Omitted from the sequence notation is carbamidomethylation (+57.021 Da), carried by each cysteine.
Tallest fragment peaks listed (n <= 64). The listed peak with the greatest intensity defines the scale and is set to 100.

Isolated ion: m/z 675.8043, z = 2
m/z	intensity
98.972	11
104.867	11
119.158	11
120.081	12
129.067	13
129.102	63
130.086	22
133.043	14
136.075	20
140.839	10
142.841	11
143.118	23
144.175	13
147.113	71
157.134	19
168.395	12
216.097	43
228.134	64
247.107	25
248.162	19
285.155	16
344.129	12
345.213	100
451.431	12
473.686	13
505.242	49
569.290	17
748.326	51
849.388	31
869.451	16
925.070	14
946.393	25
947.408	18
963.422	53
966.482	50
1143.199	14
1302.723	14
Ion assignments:
* 147.113 = y(1) +K
* 248.162 = y(2) +T
* 345.213 = y(3) +P
* 505.242 = y(4) +C
* 748.326 = y(6) +NE
* 849.388 = y(7) +T
* 963.422 = y(8) +N
* 129.102 = y(1)-H2O
* 130.086 = y(1)-NH3
* 946.393 = y(8)-NH3
* 247.107 = a(2)
* 216.097 = internal-NT
* 228.134 = internal-LN
* 133.043 = immonium C(cam)
* 136.075 = immonium Y
Interpretation: [-17.0265]-QYLNTNECPTK
Posterior probability: 0.99
Competing matches: none
Mods: cyclisation to pyroglutamate on the N-terminus | Precursor mass error: +1.4 ppm | Share of listed intensity explained: 66% | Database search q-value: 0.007 | Precursor neutral mass: 1349.594 Da

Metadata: The sample: organism: Helicobacter pylori. Digestion protease: trypsin.